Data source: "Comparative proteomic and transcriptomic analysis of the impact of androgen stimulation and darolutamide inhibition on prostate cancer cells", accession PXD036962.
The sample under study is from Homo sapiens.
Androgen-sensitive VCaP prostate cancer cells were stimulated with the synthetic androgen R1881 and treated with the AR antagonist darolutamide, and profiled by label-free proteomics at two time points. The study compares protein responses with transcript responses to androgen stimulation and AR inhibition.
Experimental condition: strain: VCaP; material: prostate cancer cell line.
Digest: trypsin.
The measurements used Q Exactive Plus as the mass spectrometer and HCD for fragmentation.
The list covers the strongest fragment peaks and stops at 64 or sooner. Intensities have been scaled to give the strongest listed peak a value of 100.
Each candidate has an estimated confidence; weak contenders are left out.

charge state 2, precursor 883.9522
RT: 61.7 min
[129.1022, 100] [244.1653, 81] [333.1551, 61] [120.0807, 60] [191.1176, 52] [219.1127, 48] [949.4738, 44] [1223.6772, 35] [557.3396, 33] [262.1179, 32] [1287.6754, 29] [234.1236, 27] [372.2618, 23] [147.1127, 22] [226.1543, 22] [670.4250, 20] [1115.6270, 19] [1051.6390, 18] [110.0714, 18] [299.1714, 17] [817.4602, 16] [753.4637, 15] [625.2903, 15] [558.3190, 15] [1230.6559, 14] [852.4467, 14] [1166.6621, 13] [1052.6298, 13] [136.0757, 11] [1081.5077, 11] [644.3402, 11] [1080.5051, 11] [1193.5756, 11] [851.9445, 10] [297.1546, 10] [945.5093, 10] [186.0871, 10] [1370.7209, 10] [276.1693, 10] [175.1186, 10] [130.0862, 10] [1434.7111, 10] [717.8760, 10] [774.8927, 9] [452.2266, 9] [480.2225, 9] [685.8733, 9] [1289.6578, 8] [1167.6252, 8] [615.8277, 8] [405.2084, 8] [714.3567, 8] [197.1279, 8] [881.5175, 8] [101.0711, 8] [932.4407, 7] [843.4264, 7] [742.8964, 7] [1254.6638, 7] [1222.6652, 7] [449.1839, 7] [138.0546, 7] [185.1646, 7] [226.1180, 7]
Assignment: AFNFGN(deam)GLQM(ox)LGQKPK - very high
Modifications: deamidation on N6 and oxidation on M10 | Chemical formula: C79H123N21O23S | Calculated mass: 1765.8821 Da | Error: +4.4 ppm | Explained intensity: 74% | Bonds covered: 12 of 15 | Order not shown by the fragments: A1-F2, G7-L8, G12-Q13
Peaks accounted for: 147.1127 y1, 244.1653 y2, 372.2618 y3, 557.3396 y5, 670.4250 y6, 817.4602 y7, 945.5093 y8, 1115.6270 y10, 558.3190 y10^2+, 1230.6559 y11, 615.8277 y11^2+, 1287.6754 y12, 644.3402 y12^2+, 717.8760 y13^2+, 774.8927 y14^2+, 219.1127 b2, 333.1551 b3, 480.2225 b4, 129.1022 y1-H2O, 130.0862 y1-NH3, 226.1543 y2-H2O, 753.4637 y7-CH4SO, 881.5175 y8-CH4SO, 1223.6772 y12-CH4SO, 685.8733 y13-CH4SO^2+, 742.8964 y14-CH4SO^2+, 191.1176 a2, 452.2266 a4, 851.9445 parent-CH4SO^2+, 186.0871 internal-GQ, 234.1236 internal-FN-CO, 262.1179 internal-FN, 299.1714 internal-GLQ, 101.0711 imm(Q), 120.0807 imm(F), 852.4467 parent-CH4SO^2+ M+1